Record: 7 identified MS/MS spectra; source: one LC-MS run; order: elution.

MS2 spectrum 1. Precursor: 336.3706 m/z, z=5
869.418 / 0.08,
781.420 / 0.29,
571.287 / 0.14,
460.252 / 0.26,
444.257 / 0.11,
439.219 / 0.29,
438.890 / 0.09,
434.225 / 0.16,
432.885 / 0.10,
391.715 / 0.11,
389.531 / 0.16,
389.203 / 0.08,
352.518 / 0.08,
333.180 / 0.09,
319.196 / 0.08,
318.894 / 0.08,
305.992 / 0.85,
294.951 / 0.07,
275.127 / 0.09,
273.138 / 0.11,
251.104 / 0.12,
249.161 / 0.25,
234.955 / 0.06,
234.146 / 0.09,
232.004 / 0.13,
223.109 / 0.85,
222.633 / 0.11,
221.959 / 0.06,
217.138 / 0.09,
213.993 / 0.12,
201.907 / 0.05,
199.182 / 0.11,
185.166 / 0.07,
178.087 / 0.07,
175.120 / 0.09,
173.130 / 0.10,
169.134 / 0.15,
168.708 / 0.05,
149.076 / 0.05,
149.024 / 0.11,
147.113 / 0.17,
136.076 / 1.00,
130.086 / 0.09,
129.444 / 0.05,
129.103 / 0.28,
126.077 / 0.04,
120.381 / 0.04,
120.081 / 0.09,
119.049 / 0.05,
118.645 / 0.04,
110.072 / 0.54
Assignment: SYLMQHHPIHTGEK (99%)
PTMs: none
Intensity explained: 47%
Order not fixed by the main ion series: S1-Y2, M4-Q5, P8-I9, G12-E13
Assignments: immonium H at 110.072; y1-H2O at 129.103; y1-NH3 at 130.086; immonium Y at 136.076; y1 at 147.113; a2 at 223.109; b2 at 251.104; int HH at 275.127; y3 at 333.180; y9³⁺ at 352.518; y4 at 434.225; y11³⁺ at 438.890; y5 at 571.287; y7 at 781.420

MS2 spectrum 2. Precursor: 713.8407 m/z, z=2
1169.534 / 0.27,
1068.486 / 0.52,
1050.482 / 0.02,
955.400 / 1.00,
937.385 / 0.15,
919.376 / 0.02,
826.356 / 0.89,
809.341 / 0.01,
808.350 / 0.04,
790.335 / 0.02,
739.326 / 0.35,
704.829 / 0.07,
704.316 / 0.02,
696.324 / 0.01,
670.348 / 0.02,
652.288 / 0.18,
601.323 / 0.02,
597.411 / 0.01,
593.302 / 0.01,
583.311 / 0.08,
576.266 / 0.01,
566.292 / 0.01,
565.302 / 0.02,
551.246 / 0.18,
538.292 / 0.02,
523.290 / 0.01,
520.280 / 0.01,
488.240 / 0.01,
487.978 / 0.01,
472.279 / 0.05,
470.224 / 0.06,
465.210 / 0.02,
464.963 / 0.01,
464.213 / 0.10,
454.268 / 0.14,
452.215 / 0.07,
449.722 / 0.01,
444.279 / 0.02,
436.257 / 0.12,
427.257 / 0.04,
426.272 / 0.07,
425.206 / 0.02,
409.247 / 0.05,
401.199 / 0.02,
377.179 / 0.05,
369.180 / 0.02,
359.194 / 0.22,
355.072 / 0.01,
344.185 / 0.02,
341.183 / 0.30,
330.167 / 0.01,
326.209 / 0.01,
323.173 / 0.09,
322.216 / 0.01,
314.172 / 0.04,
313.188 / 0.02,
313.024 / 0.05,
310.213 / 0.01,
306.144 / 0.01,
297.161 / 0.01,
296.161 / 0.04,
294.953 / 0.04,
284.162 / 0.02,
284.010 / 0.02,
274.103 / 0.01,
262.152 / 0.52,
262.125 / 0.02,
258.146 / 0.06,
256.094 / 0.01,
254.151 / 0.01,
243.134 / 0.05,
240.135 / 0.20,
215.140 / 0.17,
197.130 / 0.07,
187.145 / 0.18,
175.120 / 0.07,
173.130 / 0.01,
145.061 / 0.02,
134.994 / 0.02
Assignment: GSLTLESSTSSDSR (99%)
PTMs: none
Intensity explained: 83%
Order not fixed by the main ion series: G1-S2
Assignments: b2 at 145.061; y1 at 175.120; int LT-CO at 187.145; int LT-H2O at 197.130; int LT at 215.140; b3-H2O at 240.135; int LE at 243.134; b3 at 258.146; y2 at 262.152; int LES at 330.167; b4-H2O at 341.183; int TLE at 344.185; b4 at 359.194; y3 at 377.179; b5-H2O at 454.268; y4 at 464.213; b5 at 472.279; y5 at 551.246; y11-H2O²⁺ at 576.266; b6-H2O at 583.311; b6 at 601.323; y6 at 652.288; b7-H2O at 670.348; prec-H2O²⁺ at 704.829; y7 at 739.326; y8-H2O at 808.350; y8 at 826.356; y9-H2O at 937.385; y9 at 955.400; y10 at 1068.486; y11 at 1169.534

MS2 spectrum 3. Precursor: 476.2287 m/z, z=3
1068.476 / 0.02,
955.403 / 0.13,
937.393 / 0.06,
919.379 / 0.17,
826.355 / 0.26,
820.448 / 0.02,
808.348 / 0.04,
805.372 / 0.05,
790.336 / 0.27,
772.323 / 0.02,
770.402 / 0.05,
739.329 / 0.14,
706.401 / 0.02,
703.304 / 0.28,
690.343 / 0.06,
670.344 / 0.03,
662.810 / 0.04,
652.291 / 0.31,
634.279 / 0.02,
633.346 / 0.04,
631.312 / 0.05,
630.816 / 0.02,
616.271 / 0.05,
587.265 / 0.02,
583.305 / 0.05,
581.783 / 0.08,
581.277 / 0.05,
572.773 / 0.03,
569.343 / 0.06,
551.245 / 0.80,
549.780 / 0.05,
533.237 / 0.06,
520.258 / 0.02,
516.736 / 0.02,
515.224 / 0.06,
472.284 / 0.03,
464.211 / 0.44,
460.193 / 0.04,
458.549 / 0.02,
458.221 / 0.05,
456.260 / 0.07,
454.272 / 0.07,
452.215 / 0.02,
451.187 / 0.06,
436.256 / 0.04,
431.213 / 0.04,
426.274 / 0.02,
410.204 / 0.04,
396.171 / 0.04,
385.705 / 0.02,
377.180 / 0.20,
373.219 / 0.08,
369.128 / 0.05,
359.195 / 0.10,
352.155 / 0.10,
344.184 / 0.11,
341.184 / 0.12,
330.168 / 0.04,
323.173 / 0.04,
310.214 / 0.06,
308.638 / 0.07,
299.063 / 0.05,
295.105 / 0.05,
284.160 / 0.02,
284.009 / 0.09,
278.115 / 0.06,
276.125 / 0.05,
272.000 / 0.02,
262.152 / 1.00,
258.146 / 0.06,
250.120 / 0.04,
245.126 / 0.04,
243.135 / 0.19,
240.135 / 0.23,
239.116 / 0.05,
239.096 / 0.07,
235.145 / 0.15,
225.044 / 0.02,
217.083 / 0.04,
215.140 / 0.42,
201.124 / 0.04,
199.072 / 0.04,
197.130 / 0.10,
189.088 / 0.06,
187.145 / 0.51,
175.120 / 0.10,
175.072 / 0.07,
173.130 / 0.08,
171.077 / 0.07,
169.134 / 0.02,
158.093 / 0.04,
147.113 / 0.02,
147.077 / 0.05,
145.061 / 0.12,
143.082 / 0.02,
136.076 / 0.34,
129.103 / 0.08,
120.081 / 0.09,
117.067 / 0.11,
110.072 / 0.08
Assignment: GSLTLESSTSSDSR (99%)
PTMs: none
Intensity explained: 64%
Order not fixed by the main ion series: G1-S2
Assignments: a2 at 117.067; b2 at 145.061; int SS-CO at 147.077; y1-NH3 at 158.093; int ST-H2O at 171.077; int SL-CO at 173.130; int SS at 175.072; y1 at 175.120; int LT-CO at 187.145; int ST at 189.088; int LT-H2O at 197.130; int ES-H2O at 199.072; int SL at 201.124; int LT at 215.140; int ES at 217.083; b3-H2O at 240.135; int LE at 243.135; y2-NH3 at 245.126; b3 at 258.146; y2 at 262.152; y5²⁺ at 276.125; int LES at 330.168; b4-H2O at 341.184; int TLE at 344.184; b4 at 359.195; y3 at 377.180; int TLES at 431.213; b5-H2O at 454.272; y4 at 464.211; b5 at 472.284; y5-H2O at 533.237; y5 at 551.245; b6-H2O at 583.305; y6-H2O at 634.279; y6 at 652.291; b7-H2O at 670.344; y7 at 739.329; y8-H2O at 808.348; y8 at 826.355; y9-H2O at 937.393; y9 at 955.403; y10 at 1068.476

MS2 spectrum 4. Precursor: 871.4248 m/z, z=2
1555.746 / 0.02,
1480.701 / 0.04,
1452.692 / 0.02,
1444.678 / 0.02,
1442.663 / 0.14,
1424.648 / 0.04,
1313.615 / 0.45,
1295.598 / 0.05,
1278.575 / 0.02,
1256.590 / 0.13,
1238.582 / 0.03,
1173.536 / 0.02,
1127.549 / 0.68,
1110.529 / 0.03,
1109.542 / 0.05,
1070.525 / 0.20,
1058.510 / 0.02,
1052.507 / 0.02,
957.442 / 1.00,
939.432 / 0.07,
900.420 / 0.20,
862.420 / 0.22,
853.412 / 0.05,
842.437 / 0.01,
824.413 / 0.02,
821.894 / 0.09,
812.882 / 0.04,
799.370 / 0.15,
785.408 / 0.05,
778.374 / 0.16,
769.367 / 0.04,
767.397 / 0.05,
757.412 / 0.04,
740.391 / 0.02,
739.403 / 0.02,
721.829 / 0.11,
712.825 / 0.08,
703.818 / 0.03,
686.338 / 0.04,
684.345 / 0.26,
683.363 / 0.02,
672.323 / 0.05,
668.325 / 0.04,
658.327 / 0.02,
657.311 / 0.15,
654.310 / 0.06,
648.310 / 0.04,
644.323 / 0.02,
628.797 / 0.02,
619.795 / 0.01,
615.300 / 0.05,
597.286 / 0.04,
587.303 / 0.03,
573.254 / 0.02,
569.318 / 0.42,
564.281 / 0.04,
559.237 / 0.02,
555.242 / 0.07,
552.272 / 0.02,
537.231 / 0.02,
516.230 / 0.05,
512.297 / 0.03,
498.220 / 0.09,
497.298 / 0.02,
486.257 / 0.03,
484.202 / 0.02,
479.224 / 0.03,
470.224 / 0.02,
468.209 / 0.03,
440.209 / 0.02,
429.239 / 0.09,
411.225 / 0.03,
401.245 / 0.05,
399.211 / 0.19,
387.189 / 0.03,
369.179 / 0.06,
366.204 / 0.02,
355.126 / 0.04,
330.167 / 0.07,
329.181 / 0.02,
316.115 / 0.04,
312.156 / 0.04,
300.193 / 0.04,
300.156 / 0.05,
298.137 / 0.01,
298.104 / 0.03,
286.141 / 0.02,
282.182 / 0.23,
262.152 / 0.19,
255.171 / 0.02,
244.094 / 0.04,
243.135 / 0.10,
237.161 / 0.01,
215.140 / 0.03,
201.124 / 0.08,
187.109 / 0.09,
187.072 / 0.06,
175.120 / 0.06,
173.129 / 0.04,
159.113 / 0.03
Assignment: VSLEGEGLGTDDGLHSR (99%)
PTMs: none
Intensity explained: 89%
Order not fixed by the main ion series: none
Assignments: a2 at 159.113; int SL-CO at 173.129; y1 at 175.120; int EG at 187.072; b2 at 187.109; int SL at 201.124; int LE-CO at 215.140; int LE at 243.135; int GEG at 244.094; y2 at 262.152; b3-H2O at 282.182; int DGL at 286.141; int EGE-H2O at 298.104; int LEG at 300.156; b3 at 300.193; int SLE-H2O at 312.156; int EGE at 316.115; int GLGT at 329.181; int SLE at 330.167; int SLEG at 387.189; y3 at 399.211; b4-H2O at 411.225; b4 at 429.239; y9-H2O²⁺ at 470.224; y9²⁺ at 479.224; b5 at 486.257; y4 at 512.297; y11²⁺ at 564.281; y5 at 569.318; a6 at 587.303; b6-H2O at 597.286; b6 at 615.300; y12-H2O²⁺ at 619.795; y12²⁺ at 628.797; a7 at 644.323; y13-H2O²⁺ at 648.310; b7-H2O at 654.310; y13²⁺ at 657.311; b7 at 672.323; y6 at 684.345; y14-H2O²⁺ at 712.825; y14²⁺ at 721.829; a8 at 757.412; b8-H2O at 767.397; y15-H2O²⁺ at 769.367; y15²⁺ at 778.374; b8 at 785.408; y7 at 799.370; y16-H2O²⁺ at 812.882; y16²⁺ at 821.894; b9-H2O at 824.413; b9 at 842.437; prec-H2O²⁺ at 862.420; y8 at 900.420; y9-H2O at 939.432; y9 at 957.442; y10-H2O at 1052.507; b11 at 1058.510; y10 at 1070.525; y11-H2O at 1109.542; y11-NH3 at 1110.529; y11 at 1127.549; b12 at 1173.536; y12-H2O at 1238.582; y12 at 1256.590; y13-H2O at 1295.598; y13 at 1313.615; y14-H2O at 1424.648; y14 at 1442.663; b15 at 1480.701; y15 at 1555.746

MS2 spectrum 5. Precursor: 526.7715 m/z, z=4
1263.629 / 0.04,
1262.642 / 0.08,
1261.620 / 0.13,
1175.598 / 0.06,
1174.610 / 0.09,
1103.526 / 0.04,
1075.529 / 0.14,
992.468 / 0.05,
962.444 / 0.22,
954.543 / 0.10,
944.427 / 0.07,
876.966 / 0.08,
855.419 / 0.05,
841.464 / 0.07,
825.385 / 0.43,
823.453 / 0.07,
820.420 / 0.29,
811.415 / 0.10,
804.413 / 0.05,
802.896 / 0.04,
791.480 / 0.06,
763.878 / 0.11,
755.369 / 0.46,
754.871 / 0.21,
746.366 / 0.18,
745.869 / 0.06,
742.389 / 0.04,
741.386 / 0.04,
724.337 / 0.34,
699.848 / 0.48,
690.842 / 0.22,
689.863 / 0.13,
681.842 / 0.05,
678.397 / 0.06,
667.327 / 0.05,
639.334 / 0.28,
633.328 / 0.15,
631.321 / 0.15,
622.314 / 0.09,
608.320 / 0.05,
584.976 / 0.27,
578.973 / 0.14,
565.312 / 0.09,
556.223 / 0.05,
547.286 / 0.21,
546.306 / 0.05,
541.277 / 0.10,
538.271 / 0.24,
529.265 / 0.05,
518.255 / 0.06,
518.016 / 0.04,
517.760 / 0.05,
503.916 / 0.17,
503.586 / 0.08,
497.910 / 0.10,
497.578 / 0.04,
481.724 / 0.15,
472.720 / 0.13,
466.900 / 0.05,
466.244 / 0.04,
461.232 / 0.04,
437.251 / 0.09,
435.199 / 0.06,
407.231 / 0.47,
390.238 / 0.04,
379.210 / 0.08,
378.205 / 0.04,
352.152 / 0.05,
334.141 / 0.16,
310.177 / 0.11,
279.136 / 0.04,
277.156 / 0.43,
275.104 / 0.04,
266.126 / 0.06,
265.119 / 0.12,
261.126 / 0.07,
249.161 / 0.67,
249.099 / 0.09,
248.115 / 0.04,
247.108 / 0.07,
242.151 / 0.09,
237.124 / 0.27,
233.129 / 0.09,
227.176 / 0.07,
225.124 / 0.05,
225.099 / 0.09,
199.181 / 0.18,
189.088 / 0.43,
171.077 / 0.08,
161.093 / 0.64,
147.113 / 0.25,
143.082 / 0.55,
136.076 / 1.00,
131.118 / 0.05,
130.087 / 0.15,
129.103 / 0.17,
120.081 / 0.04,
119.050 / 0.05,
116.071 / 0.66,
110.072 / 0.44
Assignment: STYLIQHSVIHTGEMPYK (99%)
PTMs: none
Intensity explained: 72%
Order not fixed by the main ion series: S1-T2, S8-V9, G13-E14
Assignments: immonium H at 110.072; y1-H2O at 129.103; y1-NH3 at 130.087; immonium Y at 136.076; y1 at 147.113; a2 at 161.093; b2-H2O at 171.077; b2 at 189.088; int LI-CO at 199.181; int HS at 225.099; int LI at 227.176; int TY-CO at 237.124; int IQ at 242.151; int TY-H2O at 247.108; int YL-CO at 249.161; y4-NH3²⁺ at 261.126; int TY at 265.119; int QH at 266.126; int YL at 277.156; y2 at 310.177; b3-H2O at 334.141; b3 at 352.152; int TYL at 378.205; int IQH at 379.210; int YLI at 390.238; y3 at 407.231; int HSVI at 437.251; int IQHS at 466.244; y12³⁺ at 466.900; y8-H2O²⁺ at 472.720; y8²⁺ at 481.724; y9-H2O²⁺ at 529.265; y4 at 538.271; y14³⁺ at 547.286; y15³⁺ at 584.976; y11-H2O²⁺ at 622.314; y11²⁺ at 631.321; y16³⁺ at 639.334; y12-H2O²⁺ at 690.842; y12²⁺ at 699.848; y6 at 724.337; y13-H2O²⁺ at 754.871; y13-NH3²⁺ at 755.369; y13²⁺ at 763.878; y14-H2O²⁺ at 811.415; y14²⁺ at 820.420; y7 at 825.385; y15²⁺ at 876.966; y8-H2O at 944.427; y8 at 962.444; y9 at 1075.529; y11 at 1261.620

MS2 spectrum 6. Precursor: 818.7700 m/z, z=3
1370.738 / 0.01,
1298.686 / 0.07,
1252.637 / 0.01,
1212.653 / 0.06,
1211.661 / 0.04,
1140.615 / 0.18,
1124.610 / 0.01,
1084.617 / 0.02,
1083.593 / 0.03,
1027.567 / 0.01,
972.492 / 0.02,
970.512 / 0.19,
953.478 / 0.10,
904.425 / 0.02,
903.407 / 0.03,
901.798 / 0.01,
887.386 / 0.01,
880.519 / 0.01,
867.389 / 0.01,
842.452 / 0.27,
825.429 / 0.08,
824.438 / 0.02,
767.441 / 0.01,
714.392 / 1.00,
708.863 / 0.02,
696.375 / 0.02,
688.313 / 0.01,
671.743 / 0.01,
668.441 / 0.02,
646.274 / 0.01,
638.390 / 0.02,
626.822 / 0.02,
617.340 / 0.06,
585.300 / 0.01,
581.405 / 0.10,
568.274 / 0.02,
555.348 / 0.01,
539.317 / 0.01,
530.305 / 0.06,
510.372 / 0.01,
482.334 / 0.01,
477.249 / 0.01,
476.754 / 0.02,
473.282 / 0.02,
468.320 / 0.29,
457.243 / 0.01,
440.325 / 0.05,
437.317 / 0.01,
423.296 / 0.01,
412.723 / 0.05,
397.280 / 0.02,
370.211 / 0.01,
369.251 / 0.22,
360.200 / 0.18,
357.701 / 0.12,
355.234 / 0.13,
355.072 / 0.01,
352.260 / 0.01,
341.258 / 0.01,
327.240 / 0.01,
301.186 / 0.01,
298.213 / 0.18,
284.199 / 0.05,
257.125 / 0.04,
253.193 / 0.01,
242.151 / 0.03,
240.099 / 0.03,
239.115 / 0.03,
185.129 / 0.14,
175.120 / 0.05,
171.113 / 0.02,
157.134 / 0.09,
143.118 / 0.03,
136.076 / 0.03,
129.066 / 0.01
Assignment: AIIAVLSTEEQ[+0.9840]SAGLQQPSGIGQR (85%); else AIIAVLSTEEQSAGLQQPSGIGQR at M+1 (15%)
The extra dalton could be deamidation or an isotope peak.
PTMs: deamidation on Q11
Intensity explained: 84%
Order not fixed by the main ion series: A1-I2, T8-E10, G22-Q23
Assignments (first sequence): int AG at 129.066; int AV-CO at 143.118; a2 at 157.134; int AV at 171.113; y1 at 175.120; b2 at 185.129; int LQ at 242.151; int QQ at 257.125; int IAV at 284.199; b3 at 298.213; a4 at 341.258; y7²⁺ at 357.701; y3 at 360.200; b4 at 369.251; int LQQ at 370.211; int IIAV at 397.280; y8-H2O²⁺ at 412.723; a5 at 440.325; b5 at 468.320; y4 at 473.282; y9-H2O²⁺ at 476.754; y9-NH3²⁺ at 477.249; y5 at 530.305; b6 at 581.405; y6 at 617.340; b7 at 668.441; y7-H2O at 696.375; y7 at 714.392; y8-H2O at 824.438; y8-NH3 at 825.429; y8 at 842.452; b9-H2O at 880.519; y9-NH3 at 953.478; y9 at 970.512; b10 at 1027.567; y10 at 1083.593; y11 at 1140.615; y12 at 1211.661; y13 at 1298.686

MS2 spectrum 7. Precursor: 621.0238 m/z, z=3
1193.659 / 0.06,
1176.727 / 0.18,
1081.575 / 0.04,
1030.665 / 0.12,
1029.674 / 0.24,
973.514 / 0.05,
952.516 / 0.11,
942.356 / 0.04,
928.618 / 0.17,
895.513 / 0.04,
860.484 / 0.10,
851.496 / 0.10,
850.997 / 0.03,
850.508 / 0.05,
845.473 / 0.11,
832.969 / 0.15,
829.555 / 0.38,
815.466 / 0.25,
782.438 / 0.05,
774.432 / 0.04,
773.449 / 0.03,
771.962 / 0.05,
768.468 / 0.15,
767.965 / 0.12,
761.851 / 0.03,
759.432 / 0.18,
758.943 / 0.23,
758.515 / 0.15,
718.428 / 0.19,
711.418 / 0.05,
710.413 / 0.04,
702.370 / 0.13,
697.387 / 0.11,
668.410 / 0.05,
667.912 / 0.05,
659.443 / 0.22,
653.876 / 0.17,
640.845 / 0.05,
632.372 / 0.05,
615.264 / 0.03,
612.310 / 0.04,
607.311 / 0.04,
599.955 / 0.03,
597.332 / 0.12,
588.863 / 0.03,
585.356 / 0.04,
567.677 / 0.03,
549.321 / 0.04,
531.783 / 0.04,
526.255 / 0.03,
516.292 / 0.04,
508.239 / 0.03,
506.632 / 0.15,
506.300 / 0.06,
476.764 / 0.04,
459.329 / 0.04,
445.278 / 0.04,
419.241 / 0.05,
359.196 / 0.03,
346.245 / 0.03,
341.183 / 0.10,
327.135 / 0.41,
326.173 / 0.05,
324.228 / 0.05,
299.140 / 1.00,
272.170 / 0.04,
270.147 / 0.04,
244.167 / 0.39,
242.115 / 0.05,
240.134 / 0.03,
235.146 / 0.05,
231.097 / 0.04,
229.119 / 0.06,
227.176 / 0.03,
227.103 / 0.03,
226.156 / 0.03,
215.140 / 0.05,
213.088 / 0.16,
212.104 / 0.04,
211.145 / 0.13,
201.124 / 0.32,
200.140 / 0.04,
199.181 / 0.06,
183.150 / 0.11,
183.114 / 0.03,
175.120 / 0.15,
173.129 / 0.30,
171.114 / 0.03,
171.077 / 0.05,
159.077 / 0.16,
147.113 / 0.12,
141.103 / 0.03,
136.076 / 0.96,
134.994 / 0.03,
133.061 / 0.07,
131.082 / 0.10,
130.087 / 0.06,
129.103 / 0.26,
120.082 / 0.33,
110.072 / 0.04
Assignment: YYVTSAFTVAVSIIAKK (99%)
PTMs: none
Intensity explained: 55%
Order not fixed by the main ion series: S5-A6, S12-I13, A15-K16
Assignments: immonium F at 120.082; y1-H2O at 129.103; y1-NH3 at 130.087; int SA-CO at 131.082; immonium Y at 136.076; y1 at 147.113; int SA at 159.077; int VA at 171.114; int VT-CO at 173.129; int VT-H2O at 183.114; int II-CO at 199.181; int AK at 200.140; int VT at 201.124; int II at 227.176; a2 at 299.140; b2 at 327.135; y3 at 346.245; y4 at 459.329; y11²⁺ at 588.863; y6 at 659.443; y13²⁺ at 667.912; y13²⁺ M+1 at 668.410; y14²⁺ at 718.428; y7 at 758.515; y15²⁺ at 767.965; y15²⁺ M+1 at 768.468; y8 at 829.555; y9 at 928.618; y10 at 1029.674; y11 at 1176.727

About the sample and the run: The biological material was derived from Homo sapiens. Proteolysis: trypsin. Note that fragmentation was by HCD.